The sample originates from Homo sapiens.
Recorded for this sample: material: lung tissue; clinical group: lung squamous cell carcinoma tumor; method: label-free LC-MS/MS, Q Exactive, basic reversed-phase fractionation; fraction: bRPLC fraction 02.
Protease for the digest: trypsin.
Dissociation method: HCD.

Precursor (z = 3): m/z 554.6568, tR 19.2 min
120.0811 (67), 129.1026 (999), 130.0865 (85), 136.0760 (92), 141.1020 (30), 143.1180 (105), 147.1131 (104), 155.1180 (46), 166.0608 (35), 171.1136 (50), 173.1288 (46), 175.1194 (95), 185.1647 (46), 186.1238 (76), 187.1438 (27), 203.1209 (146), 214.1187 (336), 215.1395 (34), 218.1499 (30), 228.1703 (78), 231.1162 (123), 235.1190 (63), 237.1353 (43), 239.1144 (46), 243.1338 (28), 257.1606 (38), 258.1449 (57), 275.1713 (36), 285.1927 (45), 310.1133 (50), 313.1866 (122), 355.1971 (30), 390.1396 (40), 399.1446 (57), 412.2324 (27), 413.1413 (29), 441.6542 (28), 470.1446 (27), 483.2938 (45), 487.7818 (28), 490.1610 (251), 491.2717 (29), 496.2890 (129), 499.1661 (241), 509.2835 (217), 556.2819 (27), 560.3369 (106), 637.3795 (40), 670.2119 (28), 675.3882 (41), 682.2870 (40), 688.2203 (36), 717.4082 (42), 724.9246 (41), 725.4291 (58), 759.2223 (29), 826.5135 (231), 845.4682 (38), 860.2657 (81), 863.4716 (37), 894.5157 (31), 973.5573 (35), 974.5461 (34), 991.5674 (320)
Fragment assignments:
  147.1131 y1 +K
  275.1713 y2 +Q
  412.2324 y3 +H
  509.2835 y4 +P
  637.3795 y5 +K
  894.5157 y8 +GSI
  991.5674 y9 +P
  496.2890 y9^2
  560.3369 y10^2 +K
  675.3882 y12^2 +MV
  724.9246 y13^2 +V
  214.1187 b2 +(carb)-GL
  313.1866 b3 +V
  129.1026 y1-H2O
  130.0865 y1-NH3
  257.1606 y2-H2O
  258.1449 y2-NH3
  491.2717 y4-H2O
  973.5573 y9-H2O
  974.5461 y9-NH3
  186.1238 a2
  285.1927 a3
  355.1971 internal-PGSI
  483.2938 internal-PGSIK
  725.4291 y13^2 isotope
Peptide candidates: {"(carb)-GLVMVKPGSIKPHQK": "confident, 99%"}
Elemental formula: C74H128N22O19S
Precursor mass error: +2.3 ppm
Matched intensity: 54%
From protein: Elongation factor Tu, mitochondrial (TUFM, P49411)
Residues: 340-354
Taxon: Homo sapiens
Observed mass: 1660.949 Da
Order taken from the database: G1-L2, M4-V5, G8-I10